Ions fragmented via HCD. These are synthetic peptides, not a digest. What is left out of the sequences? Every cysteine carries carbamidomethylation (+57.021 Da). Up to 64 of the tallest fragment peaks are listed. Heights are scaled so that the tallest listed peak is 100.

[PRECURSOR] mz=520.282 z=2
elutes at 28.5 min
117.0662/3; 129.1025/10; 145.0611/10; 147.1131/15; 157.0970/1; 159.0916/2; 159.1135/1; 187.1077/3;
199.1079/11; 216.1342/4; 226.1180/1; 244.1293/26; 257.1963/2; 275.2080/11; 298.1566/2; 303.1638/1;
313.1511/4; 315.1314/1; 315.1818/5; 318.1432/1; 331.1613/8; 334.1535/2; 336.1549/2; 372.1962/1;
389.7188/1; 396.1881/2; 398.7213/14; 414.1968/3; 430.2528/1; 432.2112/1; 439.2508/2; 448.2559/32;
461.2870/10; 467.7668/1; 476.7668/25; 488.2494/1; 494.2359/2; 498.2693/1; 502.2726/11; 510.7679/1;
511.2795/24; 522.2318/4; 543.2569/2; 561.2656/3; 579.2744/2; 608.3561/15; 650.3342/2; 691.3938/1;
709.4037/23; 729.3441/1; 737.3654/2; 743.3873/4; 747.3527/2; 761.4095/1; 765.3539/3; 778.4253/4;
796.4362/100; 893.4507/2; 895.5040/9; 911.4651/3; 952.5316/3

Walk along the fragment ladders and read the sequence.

The precursor at m/z 520.282, charge 2+, has a neutral mass of 1038.549 Da.

y series | from C-terminus | start H2O + H+ (19.018):
y1 147.1131: +128.0953 = K
y2 275.2080: +128.0949 = K
y3 461.2870: +186.0790 = W
y4 608.3561: +147.0691 = F
y5 709.4037: +101.0476 = T
y6 796.4362: +87.0325 = S
y7 895.5040: +99.0678 = V
y8 952.5316: +57.0276 = G
From the end of the y ladder to the whole peptide (MH+): 87.03 = S

The b ladder begins at 1.007 (a proton) and is read from the N-terminus:
b2 145.0611: +144.0538 = a gap, perhaps G + S
b3 244.1293: +99.0682 = V
b4 331.1613: +87.0320 = S
b5 432.2112: +101.0499 = T
b6 579.2744: +147.0632 = F
b7 765.3539: +186.0795 = W
b8 893.4507: +128.0968 = K
Final b -> MH+ less water: 128.10 = K

Matched to SGVSTFWKK, 1038.550 Da calc.

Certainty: firm, 99%
Ion assignments: 117.0662 is a2; 129.1025 is y1-H2O; 145.0611 is b2; 147.1131 is y1; 157.0970 is internal GV; 159.0916 is imm(W); 159.1135 is internal VS-CO; 187.1077 is internal VS; 216.1342 is a3; 226.1180 is b3-H2O; 244.1293 is b3; 257.1963 is y2-H2O; 275.2080 is y2; 303.1638 is a4; 313.1511 is b4-H2O; 315.1818 is internal WK; 318.1432 is internal STF-H2O; 331.1613 is b4; 334.1535 is internal FW; 336.1549 is internal STF; 389.7188 is y6-H2O^2+; 398.7213 is y6^2+; 414.1968 is b5-H2O; 432.2112 is b5; 439.2508 is y7-H2O^2+; 448.2559 is y7^2+; 461.2870 is y3; 476.7668 is y8^2+; 511.2795 is precursor-H2O^2+; 522.2318 is internal STFW; 561.2656 is b6-H2O; 579.2744 is b6; 608.3561 is y4; 691.3938 is y5-H2O; 709.4037 is y5; 737.3654 is a7; 747.3527 is b7-H2O; 765.3539 is b7; 778.4253 is y6-H2O; 796.4362 is y6; 893.4507 is b8; 895.5040 is y7; 952.5316 is y8